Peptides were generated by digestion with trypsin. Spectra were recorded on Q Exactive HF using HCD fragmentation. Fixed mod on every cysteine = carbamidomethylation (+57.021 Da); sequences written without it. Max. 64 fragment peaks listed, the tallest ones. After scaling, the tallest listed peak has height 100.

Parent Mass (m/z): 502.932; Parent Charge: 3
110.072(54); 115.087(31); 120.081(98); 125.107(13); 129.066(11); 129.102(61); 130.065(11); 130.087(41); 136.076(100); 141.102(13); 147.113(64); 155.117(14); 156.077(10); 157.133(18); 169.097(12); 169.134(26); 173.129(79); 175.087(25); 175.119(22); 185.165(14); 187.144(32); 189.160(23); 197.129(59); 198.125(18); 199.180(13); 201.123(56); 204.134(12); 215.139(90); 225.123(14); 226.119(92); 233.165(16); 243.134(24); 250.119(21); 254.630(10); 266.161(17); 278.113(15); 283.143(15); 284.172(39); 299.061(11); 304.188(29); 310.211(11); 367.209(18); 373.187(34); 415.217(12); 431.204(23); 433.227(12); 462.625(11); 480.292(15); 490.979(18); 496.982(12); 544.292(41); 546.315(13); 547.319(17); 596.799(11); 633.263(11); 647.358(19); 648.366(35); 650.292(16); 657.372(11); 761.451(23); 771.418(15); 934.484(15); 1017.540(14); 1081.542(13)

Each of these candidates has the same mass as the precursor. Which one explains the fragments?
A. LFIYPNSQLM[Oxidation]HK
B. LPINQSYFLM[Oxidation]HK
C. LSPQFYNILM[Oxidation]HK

Best fit: C

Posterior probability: 99%
Peak annotations: 147.113 = y1 +K | 284.172 = y2 +H | 431.204 = y3 +M[Oxidation] | 544.292 = y4 +L | 657.372 = y5 +I | 771.418 = y6 +N | 934.484 = y7 +Y | 1081.542 = y8 +F | 201.123 = b2 +LS | 129.102 = y1-H2O | 130.087 = y1-NH3 | 266.161 = y2-H2O | 367.209 = y3-CH4SO | 480.292 = y4-CH4SO | 596.799 = y9-NH3^2+ | 173.129 = a2 | 373.187 = int PQF | 650.292 = int PQFYN | 110.072 = imm(H) | 120.081 = imm(F) | 136.076 = imm(Y)